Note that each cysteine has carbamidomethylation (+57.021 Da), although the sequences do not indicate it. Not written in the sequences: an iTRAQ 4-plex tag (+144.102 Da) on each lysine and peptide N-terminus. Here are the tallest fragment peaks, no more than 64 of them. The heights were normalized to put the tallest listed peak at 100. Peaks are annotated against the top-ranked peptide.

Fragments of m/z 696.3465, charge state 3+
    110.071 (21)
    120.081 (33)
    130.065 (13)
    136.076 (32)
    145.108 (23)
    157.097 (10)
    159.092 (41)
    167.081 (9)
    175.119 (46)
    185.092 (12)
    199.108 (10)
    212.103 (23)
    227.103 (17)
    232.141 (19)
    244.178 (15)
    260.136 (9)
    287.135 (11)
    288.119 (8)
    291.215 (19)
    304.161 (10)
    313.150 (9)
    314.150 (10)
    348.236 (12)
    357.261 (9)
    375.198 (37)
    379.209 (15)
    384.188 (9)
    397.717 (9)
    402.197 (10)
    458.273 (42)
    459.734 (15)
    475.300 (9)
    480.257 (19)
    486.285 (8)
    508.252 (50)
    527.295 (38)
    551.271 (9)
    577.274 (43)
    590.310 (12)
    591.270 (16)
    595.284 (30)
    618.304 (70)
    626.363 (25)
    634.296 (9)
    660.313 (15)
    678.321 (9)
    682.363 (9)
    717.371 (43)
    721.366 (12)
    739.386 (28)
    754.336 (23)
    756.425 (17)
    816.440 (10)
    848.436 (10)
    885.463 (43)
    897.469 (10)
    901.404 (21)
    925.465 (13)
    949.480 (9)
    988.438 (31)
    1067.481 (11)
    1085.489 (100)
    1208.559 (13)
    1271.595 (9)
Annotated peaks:
| m/z | ion |
|---|---|
| 120.081 | F immonium |
| 136.076 | Y immonium |
| 145.108 | intact tag |
| 157.097 | int(PS-CO) |
| 167.081 | int(PS-H2O) |
| 175.119 | y1 |
| 185.092 | int(PS) |
| 244.178 | b1 |
| 287.135 | y2-NH3 |
| 288.119 | int(TDA) |
| 304.161 | y2 |
| 375.198 | y3 |
| 458.273 | b3 |
| 590.310 | a4 |
| 591.270 | y5 |
| 618.304 | b4 |
| 717.371 | b5 |
| 754.336 | y6 |
| 816.440 | b6 |
| 885.463 | b7-H2O |
| 901.404 | y7 |
| 988.438 | y8 |
| 1067.481 | y9-H2O |
| 1085.489 | y9 |
| 1271.595 | y11 |
Interpretation: VVDCVVSVPSFYTDAER
Conf.: 0.99
Other possibilities: none in contention
PTMs: only the fixed ones | Chemical formula: C89[13C]3H143N22[15N]O30S | Calculated mass: 2086.0163 Da | Precursor error: +0.7 ppm | Backbone bonds with an ion: 13 of 16 | Protein: Heat shock 70 kDa protein 4 (Hspa4, Q61316) | Protein positions: 137-153 | Taxon: Mus musculus | Peptide ends: one end was not made by the enzyme

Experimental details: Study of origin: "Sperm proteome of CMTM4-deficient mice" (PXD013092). The biological material was derived from Mus musculus. Experimental condition: material: sperm; itraq mix: Cmtm4 knockout and wild type. The enzyme used for digestion was trypsin. Recorded on Q Exactive.